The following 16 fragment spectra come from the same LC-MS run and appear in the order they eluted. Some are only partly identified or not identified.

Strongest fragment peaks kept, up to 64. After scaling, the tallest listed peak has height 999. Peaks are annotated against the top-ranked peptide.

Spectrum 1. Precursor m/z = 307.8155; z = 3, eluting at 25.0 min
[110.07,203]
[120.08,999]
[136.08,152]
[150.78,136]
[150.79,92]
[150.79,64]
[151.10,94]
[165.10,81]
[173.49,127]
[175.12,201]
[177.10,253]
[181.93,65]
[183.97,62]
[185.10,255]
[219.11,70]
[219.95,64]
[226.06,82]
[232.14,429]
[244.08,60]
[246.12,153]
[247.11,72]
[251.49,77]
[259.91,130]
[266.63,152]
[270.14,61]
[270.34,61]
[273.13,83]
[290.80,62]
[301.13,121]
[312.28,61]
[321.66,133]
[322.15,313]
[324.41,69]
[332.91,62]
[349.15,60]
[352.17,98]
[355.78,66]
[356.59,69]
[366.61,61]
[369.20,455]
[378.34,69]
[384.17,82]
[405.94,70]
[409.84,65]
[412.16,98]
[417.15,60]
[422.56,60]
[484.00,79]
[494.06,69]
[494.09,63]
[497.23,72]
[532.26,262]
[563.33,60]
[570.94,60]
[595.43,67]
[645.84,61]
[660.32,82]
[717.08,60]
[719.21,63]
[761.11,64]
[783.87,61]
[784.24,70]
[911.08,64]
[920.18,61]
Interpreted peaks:
ion	m/z
y1	175.12
y2	232.14
y3	369.20
y3^2	185.10
y4	532.26
y4^2	266.63
y5	660.32
y3-NH3	352.17
y5-NH3^2	322.15
internal-YH-CO	273.13
internal-YH	301.13
immonium H	110.07
immonium F	120.08
immonium Y	136.08
Leading candidate: GGFQYHGR, near certain, 99%

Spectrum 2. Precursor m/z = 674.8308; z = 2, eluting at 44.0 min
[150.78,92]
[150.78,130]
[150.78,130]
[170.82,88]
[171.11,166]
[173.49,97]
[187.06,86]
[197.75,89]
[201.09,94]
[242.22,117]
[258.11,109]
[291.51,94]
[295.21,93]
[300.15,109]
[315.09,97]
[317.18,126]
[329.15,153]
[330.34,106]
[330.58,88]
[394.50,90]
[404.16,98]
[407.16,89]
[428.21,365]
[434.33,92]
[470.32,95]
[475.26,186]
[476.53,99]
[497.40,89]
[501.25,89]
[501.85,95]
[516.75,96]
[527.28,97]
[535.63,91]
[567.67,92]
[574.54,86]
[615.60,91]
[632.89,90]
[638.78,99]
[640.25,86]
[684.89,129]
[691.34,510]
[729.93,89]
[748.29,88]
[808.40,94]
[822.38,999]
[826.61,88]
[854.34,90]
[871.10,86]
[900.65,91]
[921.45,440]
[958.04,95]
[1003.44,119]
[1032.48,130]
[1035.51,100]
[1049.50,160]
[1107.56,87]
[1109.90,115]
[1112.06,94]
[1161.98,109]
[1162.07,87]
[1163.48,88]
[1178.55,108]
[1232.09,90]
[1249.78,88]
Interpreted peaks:
ion	m/z
y5	475.26
y7	691.34
y8	822.38
y9	921.45
y10	1049.50
y11	1178.55
b2	171.11
b3	300.15
b4	428.21
b5	527.28
y10-NH3	1032.48
internal-AEQ	329.15
Leading candidate: VAEQVMSESGGVR, near certain, 99%

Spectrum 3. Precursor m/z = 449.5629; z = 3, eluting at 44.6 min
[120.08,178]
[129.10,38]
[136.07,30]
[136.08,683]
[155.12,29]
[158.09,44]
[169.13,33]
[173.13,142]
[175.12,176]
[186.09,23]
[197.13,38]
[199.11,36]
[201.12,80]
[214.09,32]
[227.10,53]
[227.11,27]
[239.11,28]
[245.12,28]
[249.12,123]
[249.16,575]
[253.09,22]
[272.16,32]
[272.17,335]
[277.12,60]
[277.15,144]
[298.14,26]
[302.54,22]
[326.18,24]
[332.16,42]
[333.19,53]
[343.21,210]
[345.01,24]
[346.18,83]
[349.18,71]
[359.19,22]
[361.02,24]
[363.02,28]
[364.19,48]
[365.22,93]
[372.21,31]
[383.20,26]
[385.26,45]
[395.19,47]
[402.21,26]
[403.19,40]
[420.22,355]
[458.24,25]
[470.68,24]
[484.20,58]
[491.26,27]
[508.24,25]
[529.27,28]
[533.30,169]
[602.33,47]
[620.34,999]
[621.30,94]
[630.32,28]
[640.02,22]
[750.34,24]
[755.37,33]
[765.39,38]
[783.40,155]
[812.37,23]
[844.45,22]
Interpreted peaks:
ion	m/z
y1	175.12
y3	333.19
y4	420.22
y5	533.30
b2	201.12
y1-NH3	158.09
y4-H2O	402.21
y4-NH3	403.19
y6-NH3^2	332.16
y8-CH4SO	844.45
a2	173.13
Leading candidate: TVTHDLM[Oxidation]ISSAR, very likely, 90%
Apparently also in the isolation window: LYSIASSR (2+, m/z 448.75): b2 277.15, y3 349.18, b3 364.19, y6 620.34, y7 783.40

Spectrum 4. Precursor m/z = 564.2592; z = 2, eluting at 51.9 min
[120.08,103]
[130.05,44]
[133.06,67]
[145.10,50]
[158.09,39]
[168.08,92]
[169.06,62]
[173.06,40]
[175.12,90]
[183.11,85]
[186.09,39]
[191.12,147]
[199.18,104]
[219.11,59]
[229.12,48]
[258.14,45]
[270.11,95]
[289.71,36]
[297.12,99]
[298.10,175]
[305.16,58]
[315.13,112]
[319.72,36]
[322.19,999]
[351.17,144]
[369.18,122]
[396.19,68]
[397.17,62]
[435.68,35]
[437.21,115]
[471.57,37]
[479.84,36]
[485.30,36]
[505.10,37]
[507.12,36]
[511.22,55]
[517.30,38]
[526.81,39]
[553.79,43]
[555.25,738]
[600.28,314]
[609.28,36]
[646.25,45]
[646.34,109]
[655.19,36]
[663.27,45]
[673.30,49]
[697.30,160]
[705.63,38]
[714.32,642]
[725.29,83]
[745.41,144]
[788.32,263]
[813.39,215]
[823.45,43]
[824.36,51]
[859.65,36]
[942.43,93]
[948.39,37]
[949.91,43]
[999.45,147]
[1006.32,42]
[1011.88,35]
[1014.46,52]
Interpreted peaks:
ion	m/z
y1	175.12
y2	322.19
y3	437.21
y4	600.28
y5	714.32
y6	813.39
y7	942.43
y8	999.45
b2	186.09
b3	315.13
y2-NH3	305.16
y5-NH3	697.30
b2-H2O	168.08
b2-NH3	169.06
b3-H2O	297.12
b3-NH3	298.10
b4-H2O	396.19
b4-NH3	397.17
b5-NH3	511.22
b6-H2O	673.30
b7-H2O	788.32
a2	158.09
p-H2O^2	555.25
internal-EV	229.12
immonium F	120.08
Leading candidate: QGEVNYDFR, near certain, 99%

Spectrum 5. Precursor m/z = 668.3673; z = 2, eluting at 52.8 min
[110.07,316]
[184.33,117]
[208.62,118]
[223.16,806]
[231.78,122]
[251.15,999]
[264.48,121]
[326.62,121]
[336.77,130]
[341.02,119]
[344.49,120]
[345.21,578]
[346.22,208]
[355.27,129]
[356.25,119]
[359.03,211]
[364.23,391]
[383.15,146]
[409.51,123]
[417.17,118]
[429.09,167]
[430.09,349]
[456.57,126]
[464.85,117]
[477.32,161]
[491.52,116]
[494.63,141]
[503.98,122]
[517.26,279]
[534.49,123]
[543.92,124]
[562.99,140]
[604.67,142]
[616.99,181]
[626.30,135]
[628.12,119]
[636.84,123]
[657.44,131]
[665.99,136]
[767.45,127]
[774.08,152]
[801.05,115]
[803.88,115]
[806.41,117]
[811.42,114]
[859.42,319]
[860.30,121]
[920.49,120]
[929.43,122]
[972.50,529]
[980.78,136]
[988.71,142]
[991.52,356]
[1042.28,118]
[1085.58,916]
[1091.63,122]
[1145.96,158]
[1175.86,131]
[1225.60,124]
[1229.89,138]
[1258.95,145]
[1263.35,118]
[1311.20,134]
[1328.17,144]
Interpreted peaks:
ion	m/z
y4	345.21
b10	920.49
b11	991.52
Leading candidate: [Gln->pyro-Glu]-QQALSPALAGAAAAL, toss-up, 50% or SGRNRYLSGGLR, long shot, 10%
Different peptides fit this precursor.

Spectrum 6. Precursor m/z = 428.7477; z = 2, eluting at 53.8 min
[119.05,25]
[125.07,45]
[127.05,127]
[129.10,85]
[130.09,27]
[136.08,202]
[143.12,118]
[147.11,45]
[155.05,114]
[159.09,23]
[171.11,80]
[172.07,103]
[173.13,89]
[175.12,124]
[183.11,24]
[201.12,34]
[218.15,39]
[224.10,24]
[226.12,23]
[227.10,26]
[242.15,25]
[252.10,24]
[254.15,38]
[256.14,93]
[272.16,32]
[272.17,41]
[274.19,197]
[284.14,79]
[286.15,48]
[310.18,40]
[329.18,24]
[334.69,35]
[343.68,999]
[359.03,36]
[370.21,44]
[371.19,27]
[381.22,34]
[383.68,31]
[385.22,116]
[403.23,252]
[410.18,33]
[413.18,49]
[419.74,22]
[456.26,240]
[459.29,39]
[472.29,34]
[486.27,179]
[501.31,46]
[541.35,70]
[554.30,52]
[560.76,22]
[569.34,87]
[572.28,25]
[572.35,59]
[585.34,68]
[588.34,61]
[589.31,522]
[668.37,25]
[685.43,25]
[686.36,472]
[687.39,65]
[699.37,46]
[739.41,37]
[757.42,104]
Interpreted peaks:
ion	m/z
y1	175.12
y2	272.17
y4	472.29
y7	757.42
y7-H2O	739.41
y7-H2O^2	370.21
p-H2O^2	419.74
Leading candidate: VDGLSLPR, very likely, 90%
Apparently also in the isolation window: RVEALQELQAK (3+, m/z 428.91): y1 147.11, y2 218.15, b3 385.22, b4 456.26, y4 459.29, b5 569.34, y5 588.34

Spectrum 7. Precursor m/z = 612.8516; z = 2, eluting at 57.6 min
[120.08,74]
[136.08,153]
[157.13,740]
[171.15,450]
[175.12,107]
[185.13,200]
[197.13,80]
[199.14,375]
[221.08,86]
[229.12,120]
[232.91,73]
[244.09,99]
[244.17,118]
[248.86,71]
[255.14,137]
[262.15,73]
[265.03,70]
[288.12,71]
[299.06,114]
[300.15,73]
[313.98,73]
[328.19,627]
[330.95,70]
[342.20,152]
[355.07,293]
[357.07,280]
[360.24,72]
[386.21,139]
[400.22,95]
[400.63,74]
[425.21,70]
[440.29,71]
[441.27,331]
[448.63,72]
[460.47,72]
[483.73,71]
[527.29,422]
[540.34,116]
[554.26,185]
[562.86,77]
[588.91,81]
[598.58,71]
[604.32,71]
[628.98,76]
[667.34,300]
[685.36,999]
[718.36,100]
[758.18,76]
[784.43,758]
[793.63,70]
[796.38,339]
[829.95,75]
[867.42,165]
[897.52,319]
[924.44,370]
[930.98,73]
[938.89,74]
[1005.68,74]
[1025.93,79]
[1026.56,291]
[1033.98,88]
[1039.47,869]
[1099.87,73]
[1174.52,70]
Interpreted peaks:
ion	m/z
y1	175.12
y5	527.29
y7	685.36
y8	784.43
y9	897.52
y10	1026.56
b2	199.14
b3	328.19
b4	441.27
b5	540.34
y2-NH3	255.14
a2	171.15
internal-VE	229.12
internal-VEI	342.20
Leading candidate: VVEIVASPSAPR, near certain, 99%

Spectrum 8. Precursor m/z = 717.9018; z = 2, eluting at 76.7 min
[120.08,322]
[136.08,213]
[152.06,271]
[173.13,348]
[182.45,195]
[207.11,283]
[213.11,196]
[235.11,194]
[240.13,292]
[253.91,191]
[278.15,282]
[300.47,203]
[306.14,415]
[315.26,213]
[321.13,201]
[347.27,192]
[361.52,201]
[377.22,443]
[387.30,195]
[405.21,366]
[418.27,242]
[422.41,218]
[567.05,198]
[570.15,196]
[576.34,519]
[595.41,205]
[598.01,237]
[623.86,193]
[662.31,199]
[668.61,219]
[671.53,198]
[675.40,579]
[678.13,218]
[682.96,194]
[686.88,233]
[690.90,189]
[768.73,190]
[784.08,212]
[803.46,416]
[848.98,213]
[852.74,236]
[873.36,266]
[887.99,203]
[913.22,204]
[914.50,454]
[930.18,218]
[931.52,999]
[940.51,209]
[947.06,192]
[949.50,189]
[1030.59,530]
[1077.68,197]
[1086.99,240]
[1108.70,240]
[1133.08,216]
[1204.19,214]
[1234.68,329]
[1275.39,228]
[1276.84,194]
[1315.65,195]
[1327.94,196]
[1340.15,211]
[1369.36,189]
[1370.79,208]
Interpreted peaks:
ion	m/z
y4	418.27
y6	576.34
y7	675.40
y8	803.46
y9	931.52
y10	1030.59
y12	1234.68
b4	405.21
y9-NH3	914.50
b3-H2O	240.13
a2	173.13
a4	377.22
internal-TGF	306.14
immonium F	120.08
Leading candidate: VTGFVQQVSATGLK, near certain, 99%

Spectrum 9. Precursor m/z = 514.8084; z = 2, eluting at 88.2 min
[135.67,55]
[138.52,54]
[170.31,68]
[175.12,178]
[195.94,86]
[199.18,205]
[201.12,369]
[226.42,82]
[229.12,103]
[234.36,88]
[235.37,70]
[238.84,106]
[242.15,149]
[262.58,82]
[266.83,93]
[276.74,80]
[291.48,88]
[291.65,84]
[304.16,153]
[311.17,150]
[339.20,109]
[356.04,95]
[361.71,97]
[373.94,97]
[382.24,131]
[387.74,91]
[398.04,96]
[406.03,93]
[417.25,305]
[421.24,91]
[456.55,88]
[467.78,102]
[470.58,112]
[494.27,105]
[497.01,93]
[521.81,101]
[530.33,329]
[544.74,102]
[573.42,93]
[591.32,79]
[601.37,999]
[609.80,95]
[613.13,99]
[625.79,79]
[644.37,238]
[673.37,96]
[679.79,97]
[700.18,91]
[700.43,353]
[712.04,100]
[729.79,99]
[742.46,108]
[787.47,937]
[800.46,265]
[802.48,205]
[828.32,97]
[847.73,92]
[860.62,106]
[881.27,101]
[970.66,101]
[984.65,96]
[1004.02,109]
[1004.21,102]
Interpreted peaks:
ion	m/z
y1	175.12
y2	304.16
y3	417.25
y4	530.33
y5	601.37
y6	700.43
y7	787.47
b3	242.15
b4-H2O	311.17
Leading candidate: AGLSVALLER, near certain, 99%

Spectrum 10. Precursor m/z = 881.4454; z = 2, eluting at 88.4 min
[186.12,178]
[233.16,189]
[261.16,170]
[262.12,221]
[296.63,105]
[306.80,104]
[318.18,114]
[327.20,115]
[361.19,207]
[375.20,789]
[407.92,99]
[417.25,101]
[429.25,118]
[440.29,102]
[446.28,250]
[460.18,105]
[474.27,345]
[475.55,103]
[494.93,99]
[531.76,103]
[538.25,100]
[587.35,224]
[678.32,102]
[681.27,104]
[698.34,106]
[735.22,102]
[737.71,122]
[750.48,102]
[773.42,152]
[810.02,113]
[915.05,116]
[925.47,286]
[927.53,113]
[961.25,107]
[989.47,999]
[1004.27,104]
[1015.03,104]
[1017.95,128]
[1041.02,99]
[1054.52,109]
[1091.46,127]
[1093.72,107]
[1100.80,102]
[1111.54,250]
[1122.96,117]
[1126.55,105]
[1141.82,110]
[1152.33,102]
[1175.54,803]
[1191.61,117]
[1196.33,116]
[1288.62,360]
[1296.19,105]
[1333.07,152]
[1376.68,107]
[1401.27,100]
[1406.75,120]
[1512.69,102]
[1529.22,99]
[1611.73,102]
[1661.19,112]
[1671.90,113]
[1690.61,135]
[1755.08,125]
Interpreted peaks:
ion	m/z
y4	417.25
y6	678.32
y9	989.47
y11	1175.54
y12	1288.62
b2	261.16
b3	375.20
b4	474.27
b5	587.35
b7	773.42
y9-CH4SO	925.47
y10-CH4SO	1054.52
y11-CH4SO	1111.54
a2	233.16
a4	446.28
internal-NVL	327.20
internal-FNV	361.19
Leading candidate: IFNVLGEPVDNM[Oxidation]GNVK, very likely, 90%

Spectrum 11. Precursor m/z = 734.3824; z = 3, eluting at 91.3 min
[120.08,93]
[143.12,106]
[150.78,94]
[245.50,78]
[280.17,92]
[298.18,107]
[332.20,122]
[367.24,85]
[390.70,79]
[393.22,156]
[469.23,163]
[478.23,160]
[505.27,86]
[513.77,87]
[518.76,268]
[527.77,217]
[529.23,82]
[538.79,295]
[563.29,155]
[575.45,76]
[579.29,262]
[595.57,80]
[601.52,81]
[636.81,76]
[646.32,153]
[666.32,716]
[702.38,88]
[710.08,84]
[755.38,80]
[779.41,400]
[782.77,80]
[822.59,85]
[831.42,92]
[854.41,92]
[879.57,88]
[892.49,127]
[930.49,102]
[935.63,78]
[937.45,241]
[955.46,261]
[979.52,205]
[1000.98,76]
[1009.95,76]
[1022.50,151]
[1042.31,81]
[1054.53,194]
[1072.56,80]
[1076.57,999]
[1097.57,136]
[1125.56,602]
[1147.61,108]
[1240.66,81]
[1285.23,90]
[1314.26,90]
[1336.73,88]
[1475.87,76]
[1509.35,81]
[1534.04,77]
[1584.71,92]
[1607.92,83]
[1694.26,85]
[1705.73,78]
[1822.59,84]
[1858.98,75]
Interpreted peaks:
ion	m/z
y3	393.22
y5	579.29
y6	666.32
y7	779.41
y8	892.49
y9	979.52
y10	1076.57
y10^2	538.79
y11	1147.61
b9	854.41
b10	955.46
b10^2	478.23
b11	1054.53
b11^2	527.77
b12	1125.56
b12^2	563.29
b10-H2O	937.45
b10-H2O^2	469.23
b11-H2O^2	518.76
b14-H2O^2	646.32
a12	1097.57
internal-PSI-H2O	280.17
internal-PSI	298.18
immonium F	120.08
Leading candidate: SAGQDRPAATVAPSILSADFAR, very likely, 90%

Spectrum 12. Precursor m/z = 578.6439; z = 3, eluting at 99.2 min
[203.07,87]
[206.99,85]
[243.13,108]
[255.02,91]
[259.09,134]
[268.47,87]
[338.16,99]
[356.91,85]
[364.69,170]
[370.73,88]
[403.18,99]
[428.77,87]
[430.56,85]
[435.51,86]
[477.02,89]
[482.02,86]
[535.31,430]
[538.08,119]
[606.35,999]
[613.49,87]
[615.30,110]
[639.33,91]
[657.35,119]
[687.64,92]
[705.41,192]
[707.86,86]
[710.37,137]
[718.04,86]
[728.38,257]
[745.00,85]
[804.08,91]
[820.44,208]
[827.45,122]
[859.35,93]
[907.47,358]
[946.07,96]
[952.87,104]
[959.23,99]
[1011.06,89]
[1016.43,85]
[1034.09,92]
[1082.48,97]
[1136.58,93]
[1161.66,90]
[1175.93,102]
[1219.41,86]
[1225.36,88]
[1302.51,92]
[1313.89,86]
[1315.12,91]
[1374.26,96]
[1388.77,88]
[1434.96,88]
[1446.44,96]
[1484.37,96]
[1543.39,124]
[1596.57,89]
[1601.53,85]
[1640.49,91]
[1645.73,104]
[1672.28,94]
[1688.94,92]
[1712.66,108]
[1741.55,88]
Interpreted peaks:
ion	m/z
y5	535.31
y6	606.35
y7	705.41
y8	820.44
y9	907.47
b6	657.35
b7	728.38
b8	827.45
b6-H2O	639.33
b7-H2O	710.37
Leading candidate: ATLEELAVSDVASTTVK, very likely, 90%

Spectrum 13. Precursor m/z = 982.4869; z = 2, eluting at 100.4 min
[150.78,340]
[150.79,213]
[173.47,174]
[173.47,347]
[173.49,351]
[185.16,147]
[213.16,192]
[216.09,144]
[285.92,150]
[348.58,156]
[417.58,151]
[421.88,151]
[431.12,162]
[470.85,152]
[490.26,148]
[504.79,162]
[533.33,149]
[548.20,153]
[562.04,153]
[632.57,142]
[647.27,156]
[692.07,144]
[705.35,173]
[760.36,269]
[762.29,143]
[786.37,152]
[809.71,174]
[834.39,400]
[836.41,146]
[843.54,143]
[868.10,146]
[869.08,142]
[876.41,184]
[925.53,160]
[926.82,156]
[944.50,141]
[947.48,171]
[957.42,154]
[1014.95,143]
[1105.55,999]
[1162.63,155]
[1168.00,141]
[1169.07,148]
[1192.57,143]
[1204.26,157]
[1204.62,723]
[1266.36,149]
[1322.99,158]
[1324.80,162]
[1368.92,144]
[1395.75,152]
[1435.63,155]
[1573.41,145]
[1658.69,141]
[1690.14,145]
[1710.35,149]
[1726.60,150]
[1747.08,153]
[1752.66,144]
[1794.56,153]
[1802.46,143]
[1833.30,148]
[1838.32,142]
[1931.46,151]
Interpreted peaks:
ion	m/z
y4	490.26
y6	705.35
y7	834.39
y8	947.48
y10	1105.55
y11	1204.62
y16^2	876.41
b2	213.16
b7	760.36
a2	185.16
Leading candidate: VLEGM[Oxidation]DVVSALENTTVDR, very likely, 90%

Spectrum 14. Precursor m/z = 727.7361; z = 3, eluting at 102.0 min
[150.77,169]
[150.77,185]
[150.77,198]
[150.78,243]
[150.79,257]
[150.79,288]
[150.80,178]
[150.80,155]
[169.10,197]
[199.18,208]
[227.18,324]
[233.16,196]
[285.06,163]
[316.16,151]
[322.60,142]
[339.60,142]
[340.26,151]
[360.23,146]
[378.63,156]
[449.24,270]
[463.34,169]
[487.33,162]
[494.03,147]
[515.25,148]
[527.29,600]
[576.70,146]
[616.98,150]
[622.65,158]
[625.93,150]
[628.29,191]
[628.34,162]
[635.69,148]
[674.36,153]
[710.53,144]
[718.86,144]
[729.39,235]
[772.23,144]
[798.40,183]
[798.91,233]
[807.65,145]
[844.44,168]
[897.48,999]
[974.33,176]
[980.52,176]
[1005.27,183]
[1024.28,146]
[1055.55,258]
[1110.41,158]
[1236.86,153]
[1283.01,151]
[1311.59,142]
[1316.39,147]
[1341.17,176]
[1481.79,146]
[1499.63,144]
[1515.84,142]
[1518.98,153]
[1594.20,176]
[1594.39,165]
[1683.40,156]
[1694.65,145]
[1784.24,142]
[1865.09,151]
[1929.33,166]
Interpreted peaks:
ion	m/z
y5	527.29
y6	628.34
y7	729.39
y9	897.48
y9^2	449.24
y11	1055.55
y17^2	798.40
b2	227.18
b3	340.26
b4	487.33
y10-H2O	980.52
a2	199.18
internal-IFV	360.23
y17^2+i	798.91
Leading candidate: LLIFVAPAATEGTPATTPAPSR, very likely, 90%

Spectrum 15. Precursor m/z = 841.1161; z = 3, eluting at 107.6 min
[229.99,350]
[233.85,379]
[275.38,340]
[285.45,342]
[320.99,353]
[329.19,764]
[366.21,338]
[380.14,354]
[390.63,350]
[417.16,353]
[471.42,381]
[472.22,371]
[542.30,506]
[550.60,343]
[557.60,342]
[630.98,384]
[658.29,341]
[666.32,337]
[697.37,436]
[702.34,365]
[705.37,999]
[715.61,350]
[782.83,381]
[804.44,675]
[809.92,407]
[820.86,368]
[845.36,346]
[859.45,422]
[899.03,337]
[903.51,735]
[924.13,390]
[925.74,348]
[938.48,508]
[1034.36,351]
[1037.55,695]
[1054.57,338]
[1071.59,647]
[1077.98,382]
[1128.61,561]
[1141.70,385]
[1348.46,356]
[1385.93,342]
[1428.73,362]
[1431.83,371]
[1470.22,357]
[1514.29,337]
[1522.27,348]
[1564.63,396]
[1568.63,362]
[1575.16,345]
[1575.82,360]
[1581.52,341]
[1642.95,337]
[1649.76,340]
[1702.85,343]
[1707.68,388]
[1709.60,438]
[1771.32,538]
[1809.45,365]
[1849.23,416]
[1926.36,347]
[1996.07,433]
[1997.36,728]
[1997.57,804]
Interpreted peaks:
ion	m/z
y3	329.19
y5	542.30
y6	705.37
y7	804.44
y8	903.51
y10	1071.59
y11	1128.61
b9	938.48
b10	1037.55
b13^2	697.37
b16^2	809.92
b17^2	859.45
y10-NH3	1054.57
Leading candidate: AGLLNHFNAVLNEGPAVVYNVPGR, very likely, 90%

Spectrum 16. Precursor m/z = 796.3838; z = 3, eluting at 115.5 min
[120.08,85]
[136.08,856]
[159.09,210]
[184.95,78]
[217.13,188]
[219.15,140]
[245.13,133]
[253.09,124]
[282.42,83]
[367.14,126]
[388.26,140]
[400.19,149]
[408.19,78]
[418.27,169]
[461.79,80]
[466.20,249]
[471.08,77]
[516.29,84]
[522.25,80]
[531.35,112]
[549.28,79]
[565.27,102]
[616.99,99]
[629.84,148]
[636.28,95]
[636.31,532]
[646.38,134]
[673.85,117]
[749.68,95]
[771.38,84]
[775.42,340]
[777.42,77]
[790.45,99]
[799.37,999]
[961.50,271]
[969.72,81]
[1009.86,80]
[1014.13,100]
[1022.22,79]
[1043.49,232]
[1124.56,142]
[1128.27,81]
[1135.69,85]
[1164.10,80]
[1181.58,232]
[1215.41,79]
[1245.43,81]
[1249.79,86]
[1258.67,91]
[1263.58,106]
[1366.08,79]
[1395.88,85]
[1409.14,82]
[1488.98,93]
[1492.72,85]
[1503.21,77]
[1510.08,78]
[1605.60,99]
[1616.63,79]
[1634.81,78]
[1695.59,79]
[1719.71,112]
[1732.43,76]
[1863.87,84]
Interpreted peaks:
ion	m/z
y4	418.27
y5	531.35
y6	646.38
y7	775.42
y8	961.50
y9	1124.56
y10	1181.58
b2	253.09
b3	367.14
b4	466.20
b5	565.27
b6	636.31
b7	799.37
b7^2	400.19
b9	1043.49
b9^2	522.25
b11	1263.58
a7	771.38
internal-PF-CO	217.13
internal-PF	245.13
internal-YPF	408.19
immonium F	120.08
immonium Y	136.08
immonium W	159.09
Leading candidate: DHNVVAYPFYGYWEDIGTIK, near certain, 99%

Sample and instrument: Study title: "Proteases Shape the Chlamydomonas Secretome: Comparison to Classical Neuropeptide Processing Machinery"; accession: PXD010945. The sample was taken from Chlamydomonas reinhardtii. Soluble mating secretome separated by SDS-PAGE, gel slices in-gel digested with trypsin; nanoUPLC C18 reversed-phase, 3-35% acetonitrile gradient, Orbitrap Fusion DDA; Mascot search. Sample details: material: soluble secretome of mating gametes; extract: SDS-PAGE gel slice, tryptic digest. Digest: trypsin. MS instrument: Orbitrap Fusion.